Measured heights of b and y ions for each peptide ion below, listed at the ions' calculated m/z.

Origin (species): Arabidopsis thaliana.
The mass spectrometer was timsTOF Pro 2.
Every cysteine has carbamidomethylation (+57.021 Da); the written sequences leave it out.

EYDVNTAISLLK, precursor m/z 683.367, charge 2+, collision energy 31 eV
460.313 85 y4
507.209 37 b4
573.397 40 y5
644.434 59 y6
745.482 25 y7
859.525 100 y8
958.593 34 y9
1073.620 65 y10

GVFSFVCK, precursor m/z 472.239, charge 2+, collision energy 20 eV
147.113 7 y1
304.166 7 b3
307.143 100 y2
406.212 59 y3
553.280 76 y4
640.312 54 y5
787.381 85 y6
797.365 89 b7

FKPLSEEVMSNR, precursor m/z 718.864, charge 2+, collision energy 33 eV
276.171 100 b2
486.307 39 b4
507.234 50 y4
606.303 89 y5
735.345 69 y6
951.420 42 y8
1064.504 31 y9
1161.557 40 y10

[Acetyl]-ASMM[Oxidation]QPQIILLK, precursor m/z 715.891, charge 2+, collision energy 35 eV
373.281 49 y3
479.163 76 b4
486.365 77 y4
599.449 37 y5
607.221 41 b5
824.560 100 y7
952.619 34 y8
1099.654 34 y9

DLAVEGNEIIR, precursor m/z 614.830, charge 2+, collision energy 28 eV
229.118 30 b2
288.203 14 y2
300.155 44 b3
399.224 21 b4
401.287 30 y3
528.266 23 b5
530.330 3 y4
644.373 19 y5
699.331 10 b7
701.394 44 y6
828.373 3 b8
830.437 100 y7
929.505 58 y8
941.457 11 b9
1000.542 32 y9

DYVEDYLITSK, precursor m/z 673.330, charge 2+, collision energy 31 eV
335.193 88 y3
378.166 100 b3
561.361 64 y5
622.235 89 b5
785.299 82 b6
839.451 33 y7
968.494 74 y8
1067.562 59 y9